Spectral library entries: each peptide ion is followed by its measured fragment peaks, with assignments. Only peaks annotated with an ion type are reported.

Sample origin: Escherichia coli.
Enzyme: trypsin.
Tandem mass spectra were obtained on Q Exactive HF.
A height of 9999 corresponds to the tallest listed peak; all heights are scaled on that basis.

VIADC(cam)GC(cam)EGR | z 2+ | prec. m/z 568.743
86.10(4650) = imm(L/I)
175.12(160) = y1
185.17(9999) = a2
186.17(896) = a2 13C
187.07(260) = int(AD)
213.16(4411) = b2
232.14(555) = y2
284.20(428) = b3
369.64(553) = y6^2
462.67(303) = y8^2
519.22(283) = y9^2
578.23(961) = y5
738.26(1654) = y6
853.29(1758) = y7
924.33(5527) = y8
1037.43(240) = y9
How sure: 99%